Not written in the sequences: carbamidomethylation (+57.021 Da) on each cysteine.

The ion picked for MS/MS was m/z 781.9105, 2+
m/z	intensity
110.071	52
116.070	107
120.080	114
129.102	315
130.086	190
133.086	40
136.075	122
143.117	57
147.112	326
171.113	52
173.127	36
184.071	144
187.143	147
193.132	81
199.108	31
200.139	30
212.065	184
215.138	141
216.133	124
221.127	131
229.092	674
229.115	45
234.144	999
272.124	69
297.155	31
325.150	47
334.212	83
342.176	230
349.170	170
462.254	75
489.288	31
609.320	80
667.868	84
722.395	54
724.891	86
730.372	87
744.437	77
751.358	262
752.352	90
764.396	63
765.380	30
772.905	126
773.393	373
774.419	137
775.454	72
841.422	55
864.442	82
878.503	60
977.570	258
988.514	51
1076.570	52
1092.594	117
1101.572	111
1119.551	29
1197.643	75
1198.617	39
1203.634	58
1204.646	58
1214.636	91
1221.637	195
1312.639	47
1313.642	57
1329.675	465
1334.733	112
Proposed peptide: NNIEDVRLFLDSK - 0.99
Elemental formula: C68H111N19O23 | Calculated mass: 1561.8100 Da | Precursor mass error: -2.3 ppm | Bonds covered: 12 of 12 | Protein: Cyclin-G-associated kinase (GAK, O14976) | Position in protein: 433-445 | Taxon: Homo sapiens | Measured neutral mass: 1561.806 Da
Matched peaks:
147.112	y_1
234.144	y_2
349.170	y_3
462.254	y_4
609.320	y_5
722.395	y_6
878.503	y_7
977.570	y_8
489.288	y_8^2
1092.594	y_9
1221.637	y_10
1334.733	y_11
667.868	y_11^2
724.891	y_12^2
229.092	b_2
342.176	b_3
841.422	b_7
1101.572	b_9
1214.636	b_10
1329.675	b_11
129.102	y_1-H2O
130.086	y_1-NH3
216.133	y_2-H2O
1203.634	y_10-H2O
212.065	b_2-NH3
325.150	b_3-NH3
1197.643	b_10-NH3
1312.639	b_11-NH3
772.905	precursor-H2O^2
773.393	precursor-NH3^2
229.115	int LD
120.080	imm F
1204.646	y_10-H2O M+1
1313.642	b_11-NH3 M+1

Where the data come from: The sample derives from Homo sapiens. Experimental condition: material: colorectal tissue, microdissected cells (FFPE); clinical group: adenoma. enzyme=trypsin. Fragmentation technique: HCD.